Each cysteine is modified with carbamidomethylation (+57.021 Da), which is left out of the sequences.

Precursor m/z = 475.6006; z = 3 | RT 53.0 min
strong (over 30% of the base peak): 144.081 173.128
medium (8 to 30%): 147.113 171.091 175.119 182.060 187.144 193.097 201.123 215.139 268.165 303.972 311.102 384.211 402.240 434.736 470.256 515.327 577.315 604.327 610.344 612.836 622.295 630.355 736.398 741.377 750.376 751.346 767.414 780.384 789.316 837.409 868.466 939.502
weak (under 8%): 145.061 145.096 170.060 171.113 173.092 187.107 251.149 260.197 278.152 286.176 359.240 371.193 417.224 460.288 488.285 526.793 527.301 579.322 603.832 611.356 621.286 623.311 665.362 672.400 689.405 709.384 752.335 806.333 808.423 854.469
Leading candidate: TVATIATHDLGAVR
ID confidence: 0.99
Mods: none
Molecular formula: C61H105N19O20
Matched intensity: 52%
Cleavages seen: 10 of 13
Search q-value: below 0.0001
Protein's organism: Bos taurus
Order not fixed by the main ion series: T1-V2, G11-V13
Peak annotations: 145.10 is int(AT-28), 171.11 is int(VA), 173.09 is int(AT), 173.13 is a2, 175.12 is y1, 187.14 is int(TI-28), 201.12 is b2, 215.14 is int(TI), 268.17 is int(ATI-18), 286.18 is int(ATI), 384.21 is y7^2, 402.24 is y4, 434.74 is y8^2, 470.26 is y9^2, 515.33 is y5, 526.79 is y10^2, 577.32 is y11^2, 603.83 is y12-18^2, 604.33 is y12-17^2, 612.84 is y12^2, 630.36 is y6, 750.38 is y7-17, 767.41 is y7, 868.47 is y8, 939.50 is y9
Apparently also in the isolation window: SGVYQHVSGEIMGGHAIR (4+), giving 145.06 is b2, 359.24 is y3, 610.34 is y6, 741.38 is y7, 854.47 is y8

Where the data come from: This one is from Bos taurus. Digestion of the proteins employed trypsin. The measurements used Q Exactive as the mass spectrometer and HCD for fragmentation.